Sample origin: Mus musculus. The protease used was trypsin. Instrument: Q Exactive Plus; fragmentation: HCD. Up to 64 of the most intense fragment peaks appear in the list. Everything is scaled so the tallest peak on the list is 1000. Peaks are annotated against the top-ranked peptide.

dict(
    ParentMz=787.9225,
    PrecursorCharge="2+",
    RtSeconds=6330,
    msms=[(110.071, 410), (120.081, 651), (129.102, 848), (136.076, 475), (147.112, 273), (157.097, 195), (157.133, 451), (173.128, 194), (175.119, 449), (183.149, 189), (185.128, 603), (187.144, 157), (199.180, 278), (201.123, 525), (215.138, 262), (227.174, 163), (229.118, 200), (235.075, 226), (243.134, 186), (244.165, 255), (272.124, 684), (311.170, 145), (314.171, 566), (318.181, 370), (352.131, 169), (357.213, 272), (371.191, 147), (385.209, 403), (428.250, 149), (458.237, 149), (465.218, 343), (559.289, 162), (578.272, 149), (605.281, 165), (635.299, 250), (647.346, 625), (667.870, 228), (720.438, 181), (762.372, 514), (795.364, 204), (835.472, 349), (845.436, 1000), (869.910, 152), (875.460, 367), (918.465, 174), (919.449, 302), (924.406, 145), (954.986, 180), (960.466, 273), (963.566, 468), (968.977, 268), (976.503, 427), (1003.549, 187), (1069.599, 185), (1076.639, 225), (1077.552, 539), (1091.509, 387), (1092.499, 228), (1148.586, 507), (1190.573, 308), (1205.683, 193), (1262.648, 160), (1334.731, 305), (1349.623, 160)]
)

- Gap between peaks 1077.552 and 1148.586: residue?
  The separation is 71.034, consistent with alanine (A) at residue mass 71.037.

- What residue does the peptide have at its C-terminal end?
  Arginine [R].

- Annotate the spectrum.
  157.133 a2, 175.119 y1, 185.128 b2, 314.171 b3, 647.346 y6, 762.372 y7, 875.460 y8, 976.503 y9, 1077.552 y10, 1148.586 y11

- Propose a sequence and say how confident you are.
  {"AIELATTLDGSLTNR": "near certain"}
Probably mixed in: GVDIVMDPLGGSDTAK, 2+, precursor 787.89. Ions: 147.112 y1, 157.097 b2, 272.124 b3, 385.209 b4, 635.299 y7, 845.436 y9, 960.466 y10, 1091.509 y11, 1190.573 y12